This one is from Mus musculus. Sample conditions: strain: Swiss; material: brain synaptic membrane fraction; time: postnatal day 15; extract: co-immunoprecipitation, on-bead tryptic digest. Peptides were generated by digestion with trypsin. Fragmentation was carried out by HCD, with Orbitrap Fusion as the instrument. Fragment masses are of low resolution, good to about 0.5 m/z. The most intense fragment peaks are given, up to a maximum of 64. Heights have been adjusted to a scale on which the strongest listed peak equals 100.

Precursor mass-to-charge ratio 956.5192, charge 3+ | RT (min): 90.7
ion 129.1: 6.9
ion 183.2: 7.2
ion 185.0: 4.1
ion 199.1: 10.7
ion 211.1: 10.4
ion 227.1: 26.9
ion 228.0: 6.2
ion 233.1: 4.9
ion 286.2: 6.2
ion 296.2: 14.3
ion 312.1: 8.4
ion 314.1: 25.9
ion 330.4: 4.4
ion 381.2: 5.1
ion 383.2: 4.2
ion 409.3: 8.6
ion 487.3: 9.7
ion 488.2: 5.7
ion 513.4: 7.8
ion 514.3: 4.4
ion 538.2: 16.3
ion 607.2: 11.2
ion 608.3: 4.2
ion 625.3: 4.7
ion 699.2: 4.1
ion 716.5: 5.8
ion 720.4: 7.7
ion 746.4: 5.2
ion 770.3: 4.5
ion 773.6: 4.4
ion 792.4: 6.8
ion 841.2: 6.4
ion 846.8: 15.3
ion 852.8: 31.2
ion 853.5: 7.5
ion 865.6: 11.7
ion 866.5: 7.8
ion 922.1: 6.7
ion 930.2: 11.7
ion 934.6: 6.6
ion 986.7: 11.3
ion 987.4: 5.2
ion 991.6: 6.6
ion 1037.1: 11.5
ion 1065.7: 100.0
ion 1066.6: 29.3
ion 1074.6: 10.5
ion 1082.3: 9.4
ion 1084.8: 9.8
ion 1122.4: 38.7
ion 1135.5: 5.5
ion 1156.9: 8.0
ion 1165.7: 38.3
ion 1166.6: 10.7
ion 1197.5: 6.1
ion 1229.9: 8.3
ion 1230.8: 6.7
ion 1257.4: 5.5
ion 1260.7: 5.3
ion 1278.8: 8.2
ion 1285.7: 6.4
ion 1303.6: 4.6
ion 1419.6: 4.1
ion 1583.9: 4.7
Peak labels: y1-H2O at 129.1, b3 at 312.1, b4 at 409.3, y5 at 513.4, b5 at 538.2, b6-H2O at 607.2, b6 at 625.3, b7-H2O at 720.4, y24 3+ at 852.8, y17 2+ at 930.2, y18 2+ at 986.7, b10-H2O at 991.6, y19 2+ at 1037.1, y20 2+ at 1065.7, y10 at 1084.8, y21 2+ at 1122.4, y22-H2O 2+ at 1156.9, y22 2+ at 1165.7, y24 2+ at 1278.8
Potential peptides:
1. [-17.0265]-QLSPESLGTLQFGELSLGKEEKGPLVK 0.99
Modified residues: cyclisation to pyroglutamate on the N-terminus | Elemental formula: C129H211N31O42 | From protein: Microtubule-associated protein 1A (Map1a, Q9QYR6) | Residues: 1203-1229 | Neutral mass: 2866.536 Da